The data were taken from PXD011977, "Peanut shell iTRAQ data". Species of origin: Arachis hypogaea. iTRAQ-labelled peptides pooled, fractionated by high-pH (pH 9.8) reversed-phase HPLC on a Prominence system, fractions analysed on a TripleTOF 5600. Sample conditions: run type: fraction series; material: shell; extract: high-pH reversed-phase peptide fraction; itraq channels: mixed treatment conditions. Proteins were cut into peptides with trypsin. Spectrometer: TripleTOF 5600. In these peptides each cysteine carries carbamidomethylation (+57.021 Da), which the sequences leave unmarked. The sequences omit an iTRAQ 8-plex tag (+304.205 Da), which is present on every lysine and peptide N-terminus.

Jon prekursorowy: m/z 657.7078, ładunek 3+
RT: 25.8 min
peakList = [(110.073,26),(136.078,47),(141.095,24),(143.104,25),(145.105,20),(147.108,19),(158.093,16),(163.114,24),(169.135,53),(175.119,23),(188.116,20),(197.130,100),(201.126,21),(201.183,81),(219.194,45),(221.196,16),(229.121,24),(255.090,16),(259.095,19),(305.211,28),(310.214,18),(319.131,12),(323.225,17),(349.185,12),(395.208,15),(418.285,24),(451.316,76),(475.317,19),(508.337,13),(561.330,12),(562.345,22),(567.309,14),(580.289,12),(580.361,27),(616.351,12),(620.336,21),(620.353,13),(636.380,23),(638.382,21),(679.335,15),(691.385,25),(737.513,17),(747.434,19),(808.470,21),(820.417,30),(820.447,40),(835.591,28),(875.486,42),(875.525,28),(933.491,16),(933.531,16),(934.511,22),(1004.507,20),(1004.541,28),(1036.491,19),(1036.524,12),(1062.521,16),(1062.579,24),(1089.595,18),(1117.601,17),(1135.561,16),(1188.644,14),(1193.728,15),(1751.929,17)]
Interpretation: KVVEEVVNAYGR
Probability: 90%
Mods: only the fixed ones
Monoisotopic mass: 1970.1410 Da
Error: -20.0 ppm
Matched intensity: 15%
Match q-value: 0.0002
Protein: Glucose and ribitol dehydrogenase (Ahy_A06g027410, A0A445CNJ4)
Interpreted peaks:
immonium Y	136.078
y1-NH3	158.093
y1	175.119
intact tag	305.211
y3	395.208
y5	580.289
b6-NH3 2+	638.382
b1	737.513
y9	1036.491
y10	1135.561
b5	1193.728